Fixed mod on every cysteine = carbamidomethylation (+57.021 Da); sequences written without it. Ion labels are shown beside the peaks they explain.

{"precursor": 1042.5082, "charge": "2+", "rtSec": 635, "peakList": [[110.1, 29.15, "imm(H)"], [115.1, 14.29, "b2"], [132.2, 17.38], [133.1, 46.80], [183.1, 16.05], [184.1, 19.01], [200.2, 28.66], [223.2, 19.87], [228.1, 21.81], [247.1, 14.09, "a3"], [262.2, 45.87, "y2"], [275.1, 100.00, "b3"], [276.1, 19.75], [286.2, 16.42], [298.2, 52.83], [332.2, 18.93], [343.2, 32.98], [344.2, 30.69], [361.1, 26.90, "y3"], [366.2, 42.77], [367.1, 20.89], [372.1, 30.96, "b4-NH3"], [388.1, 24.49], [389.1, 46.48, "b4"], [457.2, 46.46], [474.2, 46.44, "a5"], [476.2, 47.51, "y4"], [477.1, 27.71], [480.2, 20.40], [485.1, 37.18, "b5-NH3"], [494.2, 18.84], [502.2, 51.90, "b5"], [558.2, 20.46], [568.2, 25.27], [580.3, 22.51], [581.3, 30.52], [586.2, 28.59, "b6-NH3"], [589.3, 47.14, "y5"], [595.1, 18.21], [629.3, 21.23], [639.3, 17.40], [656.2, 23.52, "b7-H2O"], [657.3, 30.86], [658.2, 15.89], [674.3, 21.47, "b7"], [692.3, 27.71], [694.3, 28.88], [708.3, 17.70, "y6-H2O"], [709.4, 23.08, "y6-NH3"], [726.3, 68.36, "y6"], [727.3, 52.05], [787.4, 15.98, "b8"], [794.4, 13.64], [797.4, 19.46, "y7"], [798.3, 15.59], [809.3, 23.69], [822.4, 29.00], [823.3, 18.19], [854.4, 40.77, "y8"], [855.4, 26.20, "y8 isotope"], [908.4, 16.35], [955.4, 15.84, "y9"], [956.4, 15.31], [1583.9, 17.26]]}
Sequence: GGCNITAIQDVTGAHIDVDK
Posterior probability: 0.99
Theoretical neutral mass: 2083.0004 Da; Matched intensity: 46%; Bonds covered: 14 of 19; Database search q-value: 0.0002; Observed mass: 2083.002 Da; Stretches of unproven order: T6-A7, Q9-V11, D19-K20

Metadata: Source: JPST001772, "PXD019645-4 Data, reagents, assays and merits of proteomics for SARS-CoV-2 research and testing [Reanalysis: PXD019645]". Proteins were subjected to digestion with trypsin. Recorded on Orbitrap Fusion Lumos. Fragment tolerance: 0.5 m/z.